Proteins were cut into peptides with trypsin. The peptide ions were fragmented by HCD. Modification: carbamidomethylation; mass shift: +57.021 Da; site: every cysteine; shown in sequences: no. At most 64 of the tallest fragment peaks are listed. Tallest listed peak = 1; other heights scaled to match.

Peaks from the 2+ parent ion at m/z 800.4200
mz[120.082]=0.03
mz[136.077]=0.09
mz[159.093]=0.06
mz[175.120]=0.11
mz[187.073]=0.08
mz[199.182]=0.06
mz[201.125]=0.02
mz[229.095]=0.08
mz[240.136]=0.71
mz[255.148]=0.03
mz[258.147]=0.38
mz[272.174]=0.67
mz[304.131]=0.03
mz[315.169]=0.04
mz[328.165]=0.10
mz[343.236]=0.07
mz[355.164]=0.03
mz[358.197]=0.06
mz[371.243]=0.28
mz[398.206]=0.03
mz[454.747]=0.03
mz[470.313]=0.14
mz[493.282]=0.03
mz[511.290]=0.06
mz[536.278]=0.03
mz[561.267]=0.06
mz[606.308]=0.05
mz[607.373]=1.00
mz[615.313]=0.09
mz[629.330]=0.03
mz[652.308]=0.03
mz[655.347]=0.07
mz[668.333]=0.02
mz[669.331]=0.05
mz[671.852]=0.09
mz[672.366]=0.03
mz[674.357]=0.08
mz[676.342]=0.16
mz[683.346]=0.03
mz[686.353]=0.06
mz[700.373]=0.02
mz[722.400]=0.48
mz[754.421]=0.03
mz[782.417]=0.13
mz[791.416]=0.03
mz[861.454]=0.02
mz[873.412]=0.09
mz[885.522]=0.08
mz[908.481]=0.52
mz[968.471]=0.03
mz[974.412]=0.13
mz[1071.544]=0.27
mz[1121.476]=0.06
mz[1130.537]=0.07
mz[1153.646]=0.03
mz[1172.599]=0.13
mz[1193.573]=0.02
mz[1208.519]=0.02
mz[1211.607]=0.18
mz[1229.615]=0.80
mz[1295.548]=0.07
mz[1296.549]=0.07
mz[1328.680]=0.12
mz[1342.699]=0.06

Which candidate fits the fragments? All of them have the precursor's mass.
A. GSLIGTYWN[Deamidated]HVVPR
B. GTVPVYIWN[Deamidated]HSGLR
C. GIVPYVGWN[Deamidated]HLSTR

A

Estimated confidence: good, 90%
Peak identities: [(175.120, "y1"), (272.174, "y2"), (371.243, "y3"), (470.313, "y4"), (607.373, "y5"), (722.400, "y6"), (908.481, "y7"), (454.747, "y7(2+)"), (1071.544, "y8"), (536.278, "y8(2+)"), (1172.599, "y9"), (1342.699, "y11"), (671.852, "y11(2+)"), (258.147, "b3"), (1130.537, "b10"), (1229.615, "b11"), (615.313, "b11(2+)"), (1328.680, "b12"), (255.148, "y2-NH3"), (606.308, "y10-H2O(2+)"), (240.136, "b3-H2O"), (511.290, "b6-H2O"), (674.357, "b7-H2O"), (1211.607, "b11-H2O"), (791.416, "parent-H2O(2+)"), (201.125, "int SL"), (136.077, "immonium Y"), (159.093, "immonium W")]